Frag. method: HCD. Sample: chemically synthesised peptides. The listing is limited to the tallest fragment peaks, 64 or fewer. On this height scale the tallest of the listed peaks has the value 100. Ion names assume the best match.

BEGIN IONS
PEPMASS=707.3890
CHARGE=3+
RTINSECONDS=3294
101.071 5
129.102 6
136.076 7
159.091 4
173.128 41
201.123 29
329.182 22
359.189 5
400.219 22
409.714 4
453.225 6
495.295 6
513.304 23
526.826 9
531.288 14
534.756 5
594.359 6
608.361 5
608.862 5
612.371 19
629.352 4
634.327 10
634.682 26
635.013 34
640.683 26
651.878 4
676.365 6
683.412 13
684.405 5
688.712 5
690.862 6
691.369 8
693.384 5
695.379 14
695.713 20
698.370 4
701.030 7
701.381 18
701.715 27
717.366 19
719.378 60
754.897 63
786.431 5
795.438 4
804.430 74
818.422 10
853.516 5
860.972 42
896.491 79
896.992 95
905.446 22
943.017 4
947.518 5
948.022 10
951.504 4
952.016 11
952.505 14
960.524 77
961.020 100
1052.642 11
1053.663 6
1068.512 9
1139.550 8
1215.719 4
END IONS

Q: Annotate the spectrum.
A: Imm-Q = 101.071 | Imm-Y = 136.076 | Imm-W = 159.091 | a2 = 173.128 | b2 = 201.123 | b3 = 329.182 | y5^2 = 359.189 | b4 = 400.219 | y6^2 = 409.714 | y7^2 = 453.225 | b5-H2O = 495.295 | b5 = 513.304 | b11^2 = 526.826 | y4 = 531.288 | y8^2 = 534.756 | b6-H2O = 594.359 | b12^2 = 608.361 | b12^2 isotope = 608.862 | b6 = 612.371 | y10^2 = 634.327 | y17^3 = 640.683 | b13^2 = 651.878 | b7 = 683.412 | y11^2 = 690.862 | y11^2 isotope = 691.369 | b14-H2O^2 = 693.384 | parent-H2O^3 = 701.381 | parent-NH3^3 = 701.715 | y5 = 717.366 | y12^2 = 719.378 | y13^2 = 754.897 | b15-H2O^2 = 786.431 | b15^2 = 795.438 | y14^2 = 804.430 | y6 = 818.422 | b9 = 853.516 | y15^2 = 860.972 | y16^2 = 896.491 | y16^2 isotope = 896.992 | y7 = 905.446 | y17-H2O^2 = 951.504 | y17-NH3^2 = 952.016 | y17^2 = 960.524 | y17^2 isotope = 961.020 | b11 = 1052.642 | y8 = 1068.512 | y9 = 1139.550 | b12 = 1215.719

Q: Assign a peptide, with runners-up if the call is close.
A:
  SLQALVAGLKAYSTWENIR (confidence 99%)